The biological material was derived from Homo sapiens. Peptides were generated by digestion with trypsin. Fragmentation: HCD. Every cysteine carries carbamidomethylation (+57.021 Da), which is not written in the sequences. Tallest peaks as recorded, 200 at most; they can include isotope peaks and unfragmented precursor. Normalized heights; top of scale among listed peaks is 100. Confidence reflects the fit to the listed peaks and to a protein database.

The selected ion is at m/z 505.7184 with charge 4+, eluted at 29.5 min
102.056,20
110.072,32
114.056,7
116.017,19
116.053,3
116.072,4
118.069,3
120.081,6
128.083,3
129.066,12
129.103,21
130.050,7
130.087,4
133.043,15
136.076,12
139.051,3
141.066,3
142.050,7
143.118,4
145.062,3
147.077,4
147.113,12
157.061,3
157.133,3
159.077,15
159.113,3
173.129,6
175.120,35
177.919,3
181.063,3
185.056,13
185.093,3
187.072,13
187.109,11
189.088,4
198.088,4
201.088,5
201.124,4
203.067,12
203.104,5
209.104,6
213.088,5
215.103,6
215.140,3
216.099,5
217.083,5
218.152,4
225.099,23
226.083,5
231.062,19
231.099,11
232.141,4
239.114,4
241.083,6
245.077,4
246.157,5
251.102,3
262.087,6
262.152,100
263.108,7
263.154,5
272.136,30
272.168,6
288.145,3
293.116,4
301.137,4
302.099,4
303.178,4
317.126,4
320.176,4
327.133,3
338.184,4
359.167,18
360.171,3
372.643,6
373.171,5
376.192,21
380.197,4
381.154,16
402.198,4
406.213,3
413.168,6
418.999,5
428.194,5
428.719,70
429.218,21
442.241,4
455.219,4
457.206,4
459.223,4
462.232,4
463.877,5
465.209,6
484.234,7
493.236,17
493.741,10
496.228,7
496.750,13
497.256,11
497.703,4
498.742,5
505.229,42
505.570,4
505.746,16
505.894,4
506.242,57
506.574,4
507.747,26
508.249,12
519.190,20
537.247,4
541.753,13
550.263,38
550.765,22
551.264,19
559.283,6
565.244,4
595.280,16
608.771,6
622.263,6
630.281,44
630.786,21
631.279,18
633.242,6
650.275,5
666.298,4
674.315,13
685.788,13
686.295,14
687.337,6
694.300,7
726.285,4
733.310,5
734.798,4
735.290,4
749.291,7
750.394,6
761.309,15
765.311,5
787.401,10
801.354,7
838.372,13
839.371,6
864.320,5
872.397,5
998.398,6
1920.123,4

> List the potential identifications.
1. RN[Deamidated]SCNQCNEPRPEDSR (almost certain, 99%)

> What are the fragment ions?
y2 at 262.152 | y7++ at 428.719 | y10++ at 630.281 | y9++ at 550.263 | y1 at 175.120 | b2 at 272.136 | y9++ 13C at 550.765 | y10++ 13C at 630.786 | y7++ 13C at 429.218 | b4 at 519.190 | immonium E at 102.056 | y9++ 13C2 at 551.264 | b3 at 359.167 | y8++ at 493.236 | b6++ at 381.154 | immonium C(cam) at 133.043 | b6 at 761.309 | y11-NH3++ 13C at 686.295 | int(N[Deamidated]S-H2O) at 185.056 | y11-NH3++ at 685.788 | y9-NH3++ at 541.753 | int(N[Deamidated]S) at 203.067 | y8++ 13C at 493.741 | b12-NH3++ at 749.291 | y11++ at 694.300 | y8-H2O++ at 484.234 | b5 at 633.242 | b6-NH3++ at 372.643 | y2 13C at 263.154 | int(ED-CO) at 217.083 | a6 at 733.310 | y6++ at 380.197 | b5++ at 317.126 | int(ED) at 245.077 | b3 13C at 360.171 | b4-H2O++ at 251.102